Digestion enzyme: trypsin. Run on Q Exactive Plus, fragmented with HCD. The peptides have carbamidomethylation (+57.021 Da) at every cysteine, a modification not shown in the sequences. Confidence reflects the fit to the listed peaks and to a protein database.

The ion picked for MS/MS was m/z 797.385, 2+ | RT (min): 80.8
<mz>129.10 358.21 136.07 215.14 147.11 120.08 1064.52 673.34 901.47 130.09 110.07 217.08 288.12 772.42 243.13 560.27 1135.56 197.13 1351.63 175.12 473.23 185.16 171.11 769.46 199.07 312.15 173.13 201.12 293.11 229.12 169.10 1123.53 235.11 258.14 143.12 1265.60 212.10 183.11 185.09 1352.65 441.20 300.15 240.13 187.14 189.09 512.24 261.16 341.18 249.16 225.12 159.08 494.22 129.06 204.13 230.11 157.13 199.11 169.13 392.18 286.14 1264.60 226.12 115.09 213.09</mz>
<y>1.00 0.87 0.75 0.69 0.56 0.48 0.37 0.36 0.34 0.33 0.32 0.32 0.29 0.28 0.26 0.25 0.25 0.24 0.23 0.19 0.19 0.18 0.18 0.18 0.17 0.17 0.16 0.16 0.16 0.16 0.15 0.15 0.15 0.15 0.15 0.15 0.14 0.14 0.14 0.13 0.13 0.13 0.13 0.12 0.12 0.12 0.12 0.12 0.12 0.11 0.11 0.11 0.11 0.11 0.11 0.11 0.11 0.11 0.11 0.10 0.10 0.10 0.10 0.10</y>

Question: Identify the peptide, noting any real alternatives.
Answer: {"ELSEAYEVLSDPNK": "99%"}

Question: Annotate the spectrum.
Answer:
129.10	y1-H2O
130.09	y1-NH3
136.07	imm Y
147.11	y1
173.13	int(LS-CO)
183.11	int(LS-H2O)
185.09	int(DP-CO)
189.09	int(SE-CO)
199.07	int(SE-H2O)
201.12	int(LS)
212.10	int(PN)
213.09	int(DP)
215.14	a2
217.08	int(SE)
225.12	b2-H2O
229.12	int(EV)
235.11	int(AY)
243.13	b2
261.16	y2
288.12	int(SEA)
293.11	int(YE)
312.15	b3-H2O
341.18	y3-NH3
358.21	y3
392.18	int(YEV)
441.20	b4-H2O
473.23	y4
512.24	b5-H2O
560.27	y5
673.34	y6
772.42	y7
901.47	y8
1064.52	y9
1135.56	y10
1264.60	y11
1265.60	y11 iso1
1351.63	y12